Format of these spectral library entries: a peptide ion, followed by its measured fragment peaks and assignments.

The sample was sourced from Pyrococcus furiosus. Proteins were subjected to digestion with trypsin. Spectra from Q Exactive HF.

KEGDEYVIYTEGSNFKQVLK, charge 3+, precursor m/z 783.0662
112.649 37
120.081 39 imm(F)
129.102 651 y1-H2O
130.086 66 y1-NH3
136.076 999 imm(Y)
147.112 242 y1
183.517 46
205.100 836
228.136 43
231.099 78
247.107 55
260.196 182 y2
304.121 38
441.198 83
465.165 45
469.317 53
487.329 45 y4
512.234 49
559.227 39 b5
581.255 51
615.413 45 y5
722.296 252 b6
723.291 53
793.389 60
803.339 62
821.367 361 b7
876.522 38 y7
890.456 45
934.445 300 b8
936.444 56
1020.583 83 y9
1154.554 49
1250.669 53 y11
1267.653 50
1414.729 50
Probability correct: 99%

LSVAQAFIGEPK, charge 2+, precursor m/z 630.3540
129.102 138 y1-H2O
133.064 145
165.054 234
173.129 163 a2
187.107 65 SV internal
190.446 62
200.105 64
201.123 261 b2
206.681 999
244.165 516 y2
282.180 405 b3-H2O
347.171 71 QAF internal
355.195 79 y3-H2O
430.228 200 y4
465.694 69
494.193 85
540.202 88
543.309 94 y5
585.250 120
668.007 83
690.374 106 y6
761.414 169 y7
889.467 107 y8
960.505 223 y9
Probability correct: 99%

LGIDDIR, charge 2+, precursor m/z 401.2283
123.071 41
128.107 48
129.103 50
136.076 26
143.118 999 a2
143.855 18
158.093 40 y1-NH3
171.113 232 b2
175.119 239 y1
176.537 21
183.113 105
185.055 54
201.123 43
202.108 42
202.984 20
205.834 422
218.981 111
222.657 40
226.983 20
237.002 18
239.089 45
243.131 24
248.995 42
265.032 77
267.002 54
271.176 25 y2-NH3
283.012 23
288.199 962 y2
289.207 43
293.102 45
295.010 38
303.219 22
311.112 48
321.228 25
329.520 21
337.063 22
355.031 30
356.172 33
360.782 21
403.229 126 y3
502.303 134
613.331 50 y5-H2O
631.340 291 y5
Probability correct: 90%

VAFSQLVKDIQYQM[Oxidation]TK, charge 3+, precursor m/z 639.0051
120.081 999 imm(F)
129.102 356 y1-H2O
136.076 102 imm(Y)
143.118 642 a2
147.113 80 y1
162.091 30
171.113 523 b2
185.165 72
191.118 120 AF-CO internal
198.087 27 SQ-H2O internal
201.123 27
207.113 93 FS-CO internal
214.155 32 QL-CO internal
216.098 291 SQ internal
217.098 28 FS-H2O internal
219.113 87 AF internal
228.171 63 VK internal
230.150 34 y2-H2O
235.108 52 FS internal
242.150 65 QL internal
248.161 125 y2
273.160 58
292.130 46 QY internal
329.182 224 SQL internal
331.196 89 y3-CH4SO
343.195 26 VKD internal
345.156 90 FSQ-H2O internal
357.174 30 DIQ internal
363.165 147 FSQ internal
395.197 147 y3
442.229 28
456.284 25 LVKD internal
459.254 29 y4-CH4SO
476.253 78 FSQL internal
506.234 74 y4-NH3
523.253 70 y4
547.287 26
585.797 86 y9^2
622.318 150 y5-CH4SO
635.324 90 y10^2
686.315 165 y5
691.869 35 y11^2
715.387 32
733.352 58
747.388 81 y12-NH3^2
750.382 81 y6-CH4SO
767.410 79 y13-CH4SO^2
797.352 59 y6-NH3
799.419 98 y13^2
814.372 70 y6
818.441 51
840.949 93 y14-CH4SO^2
863.464 68 y7-CH4SO
872.947 57 y14^2
876.467 66 y15-CH4SO^2
908.470 27 y15^2
927.457 56 y7
978.489 115 y8-CH4SO
988.551 57 b9
1042.483 134 y8
1106.582 145 y9-CH4SO
1170.574 115 y9
1205.649 69 y10-CH4SO
1269.639 59 y10
Probability correct: 99%

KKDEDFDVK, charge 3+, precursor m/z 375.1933
110.071 38
114.614 39
120.081 999 imm(F)
129.102 929 b2^2
130.086 492 y1-NH3
131.119 145
141.066 59
144.031 36
147.113 999 y1
151.259 41
187.107 79
199.260 42
205.972 458
206.902 716
210.616 49
218.910 52
219.621 50
228.171 57 y2-H2O
235.106 53 DF-CO internal
237.136 54
240.171 45 b2-NH3
242.150 52
246.182 634 y2
263.104 47 DF internal
281.926 61
291.993 48
300.139 65 b5-NH3^2
303.580 74
359.677 76
361.208 83 y3
508.274 69 y4
569.463 48
599.260 87
707.093 43
764.852 49
Probability correct: 99%